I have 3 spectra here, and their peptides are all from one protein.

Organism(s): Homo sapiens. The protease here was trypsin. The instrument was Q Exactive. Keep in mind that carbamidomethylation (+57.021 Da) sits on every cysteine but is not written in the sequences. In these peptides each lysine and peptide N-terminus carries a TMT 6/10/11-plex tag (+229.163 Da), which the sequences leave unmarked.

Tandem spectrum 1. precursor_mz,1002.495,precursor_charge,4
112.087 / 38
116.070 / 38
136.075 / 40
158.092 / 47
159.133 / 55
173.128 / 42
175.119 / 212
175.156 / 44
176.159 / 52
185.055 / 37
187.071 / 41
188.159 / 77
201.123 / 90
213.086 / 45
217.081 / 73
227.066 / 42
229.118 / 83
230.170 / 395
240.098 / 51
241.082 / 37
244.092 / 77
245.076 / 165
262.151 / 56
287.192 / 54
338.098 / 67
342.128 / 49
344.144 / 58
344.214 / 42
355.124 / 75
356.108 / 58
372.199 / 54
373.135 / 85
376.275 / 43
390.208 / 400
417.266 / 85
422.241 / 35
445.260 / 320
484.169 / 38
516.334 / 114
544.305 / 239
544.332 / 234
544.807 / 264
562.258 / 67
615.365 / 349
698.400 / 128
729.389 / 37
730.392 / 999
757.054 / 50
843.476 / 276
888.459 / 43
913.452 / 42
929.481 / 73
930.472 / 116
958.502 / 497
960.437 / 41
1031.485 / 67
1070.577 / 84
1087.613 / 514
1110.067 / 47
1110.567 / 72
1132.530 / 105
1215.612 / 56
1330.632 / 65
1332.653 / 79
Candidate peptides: {"GGTVADLDEQDEETVTAGGKEDEDPAKGDQSR": "almost certain, 99%"}
Marked peaks: 112.087 imm(R-NH3) | 158.092 y1-NH3 | 173.128 TV-CO internal | 175.119 y1 | 187.071 AD internal | 201.123 TV internal | 213.086 DP internal | 217.081 DE-CO internal | 227.066 DE-H2O internal | 229.118 DL internal | 230.170 intact tag | 244.092 QD internal | 245.076 DE internal | 262.151 y2 | 287.192 b1 | 342.128 EDP internal | 344.144 DLD internal | 344.214 b2 | 355.124 DEQ-H2O internal | 372.199 y3-H2O | 373.135 DEQ internal | 390.208 y3 | 417.266 a3 | 445.260 b3 | 516.334 a4 | 544.305 y8²⁺ | 544.332 b4 | 544.807 y8²⁺+i | 562.258 y5 | 615.365 b5 | 698.400 PAKGD internal | 730.392 b6 | 843.476 b7 | 958.502 b8 | 1070.577 y8-NH3 | 1087.613 y8 | 1110.067 y17²⁺ | 1110.567 y17²⁺+i | 1215.612 b10 | 1330.632 b11

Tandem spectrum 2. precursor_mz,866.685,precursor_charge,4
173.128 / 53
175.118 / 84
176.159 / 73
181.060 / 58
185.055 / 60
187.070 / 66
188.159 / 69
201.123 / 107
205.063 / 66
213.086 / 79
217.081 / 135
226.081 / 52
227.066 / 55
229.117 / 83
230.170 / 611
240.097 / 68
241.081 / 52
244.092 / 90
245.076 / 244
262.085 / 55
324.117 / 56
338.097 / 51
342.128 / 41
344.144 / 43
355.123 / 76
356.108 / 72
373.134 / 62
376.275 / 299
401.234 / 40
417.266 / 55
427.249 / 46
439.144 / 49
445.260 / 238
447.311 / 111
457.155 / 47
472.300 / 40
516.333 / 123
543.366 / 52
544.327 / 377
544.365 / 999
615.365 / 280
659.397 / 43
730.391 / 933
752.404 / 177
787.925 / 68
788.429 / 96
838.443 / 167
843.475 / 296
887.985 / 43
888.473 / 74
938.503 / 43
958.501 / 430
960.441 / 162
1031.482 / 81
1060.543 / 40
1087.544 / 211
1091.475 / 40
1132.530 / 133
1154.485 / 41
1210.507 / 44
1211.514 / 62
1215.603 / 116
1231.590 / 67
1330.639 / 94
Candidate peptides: {"GGTVADLDEQDEETVTAGGKEDEDPAK": "almost certain, 99%"}
Marked peaks: 173.128 TV-CO internal | 187.070 AD internal | 201.123 TV internal | 213.086 DP internal | 217.081 DE-CO internal | 227.066 DE-H2O internal | 229.117 DL internal | 230.170 intact tag | 244.092 QD internal | 245.076 DE internal | 324.117 EDP-H2O internal | 342.128 EDP internal | 344.144 DLD internal | 355.123 DEQ-H2O internal | 373.134 DEQ internal | 376.275 y1 | 417.266 a3 | 427.249 b3-H2O | 445.260 b3 | 447.311 y2 | 457.155 DEDP internal | 516.333 a4 | 544.327 b4 | 544.365 y3 | 615.365 b5 | 659.397 y4 | 730.391 b6 | 752.404 y10²⁺ | 787.925 y11²⁺ | 788.429 y5 | 838.443 y12²⁺ | 843.475 b7 | 887.985 y13²⁺ | 938.503 y14²⁺ | 958.501 b8 | 1087.544 b9 | 1215.603 b10 | 1330.639 b11

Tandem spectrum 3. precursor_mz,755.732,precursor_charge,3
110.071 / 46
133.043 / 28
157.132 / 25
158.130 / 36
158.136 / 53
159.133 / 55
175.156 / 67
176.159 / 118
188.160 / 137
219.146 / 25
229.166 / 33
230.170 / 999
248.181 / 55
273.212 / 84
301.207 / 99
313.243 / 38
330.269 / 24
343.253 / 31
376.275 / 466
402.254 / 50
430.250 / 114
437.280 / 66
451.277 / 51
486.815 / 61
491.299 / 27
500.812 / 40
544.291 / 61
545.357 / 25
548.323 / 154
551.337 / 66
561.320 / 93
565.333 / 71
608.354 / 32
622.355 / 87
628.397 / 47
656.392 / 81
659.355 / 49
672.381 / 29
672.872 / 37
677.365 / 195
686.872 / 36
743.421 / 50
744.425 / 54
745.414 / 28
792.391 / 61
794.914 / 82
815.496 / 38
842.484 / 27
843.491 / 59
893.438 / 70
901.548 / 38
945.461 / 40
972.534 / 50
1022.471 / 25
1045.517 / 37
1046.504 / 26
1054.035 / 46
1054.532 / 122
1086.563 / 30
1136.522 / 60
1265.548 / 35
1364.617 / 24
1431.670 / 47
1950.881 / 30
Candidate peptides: {"AENKVENETDEGDK": "almost certain, 99%"}
Marked peaks: 230.170 intact tag | 273.212 a1 | 301.207 b1 | 376.275 y1 | 402.254 a2 | 430.250 b2 | 451.277 b4²⁺ | 491.299 y2 | 500.812 b5²⁺ | 544.291 b3 | 548.323 y3 | 565.333 b6²⁺ | 622.355 b7²⁺ | 659.355 y4-H2O | 677.365 y4 | 686.872 b8²⁺ | 792.391 y5 | 794.914 b10²⁺ | 893.438 y6 | 901.548 b4 | 945.461 b13²⁺ | 1022.471 y7 | 1136.522 y8

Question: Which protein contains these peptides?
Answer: SWI/SNF complex subunit SMARCC1 (SMARCC1, Q92922).

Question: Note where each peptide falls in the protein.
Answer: GGTVADLDEQDEETVTAGGKEDEDPAK (402-428), GGTVADLDEQDEETVTAGGKEDEDPAKGDQSR (402-433), AENKVENETDEGDK (793-806).

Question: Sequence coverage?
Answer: Coverage = 46/1105 residues = 4%.